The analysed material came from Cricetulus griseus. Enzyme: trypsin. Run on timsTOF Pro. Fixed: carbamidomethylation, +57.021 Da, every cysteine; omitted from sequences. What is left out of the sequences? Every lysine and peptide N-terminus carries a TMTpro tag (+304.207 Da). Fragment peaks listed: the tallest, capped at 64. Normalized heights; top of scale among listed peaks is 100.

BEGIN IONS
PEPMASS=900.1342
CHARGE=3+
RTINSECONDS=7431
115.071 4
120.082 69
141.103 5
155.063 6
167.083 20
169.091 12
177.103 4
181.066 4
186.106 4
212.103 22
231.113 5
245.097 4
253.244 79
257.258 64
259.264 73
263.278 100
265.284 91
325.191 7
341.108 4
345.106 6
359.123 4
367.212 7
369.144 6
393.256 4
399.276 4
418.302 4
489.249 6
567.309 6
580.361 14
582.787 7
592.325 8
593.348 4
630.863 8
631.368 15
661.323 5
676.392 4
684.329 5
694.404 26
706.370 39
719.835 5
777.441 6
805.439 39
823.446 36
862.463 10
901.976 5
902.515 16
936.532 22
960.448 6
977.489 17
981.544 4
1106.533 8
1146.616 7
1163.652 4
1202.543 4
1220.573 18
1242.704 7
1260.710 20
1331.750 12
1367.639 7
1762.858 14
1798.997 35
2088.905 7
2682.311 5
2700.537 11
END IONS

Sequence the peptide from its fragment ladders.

At charge 3+, a precursor m/z of 900.1342 gives a neutral mass of 2697.381 Da.

Starting from water plus a proton (19.018), the y series reads from the C-terminus:
y2 580.361: +561.343 = a gap that could be E + K(+304.21)
y3 694.404: +114.043 = N
y4 823.446: +129.042 = E
y5 936.532: +113.086 = L/I
y7 1163.652: +227.120 = a gap that could be A + R, or L/I + N, or Q + V
y8 1260.710: +97.058 = P
y9 1331.750: +71.040 = A
Subtract the last y ion from the whole peptide (MH+): 1366.64 = an unassigned stretch

We read the b series from the N-terminus, starting from a proton (1.007):
b? 592.325: +591.318 = a gap that could be T + W, after taking off the terminal +304.21
b? 706.370: +114.045 = N
b? 805.439: +99.069 = V
b? 862.463: +57.024 = G
b? 977.489: +115.026 = D
b? 1106.533: +129.044 = E
b? 1220.573: +114.040 = a gap consistent with N, or G + G
b? 1367.639: +147.066 = F
b? 1762.858: +395.219 = an unassigned stretch

These steps get as far as [gap 591.318]NVGDE[gap 114.040]FAP[gap 227.120]LEN[gap 561.343], leaving the gaps open. L = Leu or Ile.

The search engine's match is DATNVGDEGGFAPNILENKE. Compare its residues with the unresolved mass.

591.318 = [TMTpro]-DAT (calculated 591.319)
114.040 = GG (calculated 114.043)
227.120 = NI (calculated 227.127)
561.343 = K[TMTpro]E (calculated 561.345)
The whole peptide comes to 2697.374 Da, against 2697.381 measured.

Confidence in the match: almost certain
Labelled peaks: imm F (120.082) | b5 (805.439) | b4 (706.370) | y4 (823.446) | y3 (694.404) | y5 (936.532) | y8 (1260.710) | b10 (1220.573) | b7 (977.489) | b15 (1762.858) | y2 (580.361) | y9 (1331.750) | b6 (862.463) | b3 (592.325) | b8 (1106.533) | y8 2+ (630.863) | y8-H2O (1242.704) | y7-NH3 (1146.616) | b11 (1367.639) | b7-NH3 (960.448) | a5 (777.441) | b10-H2O (1202.543) | int(GDEG) (359.123) | y3-H2O (676.392) | y7 (1163.652)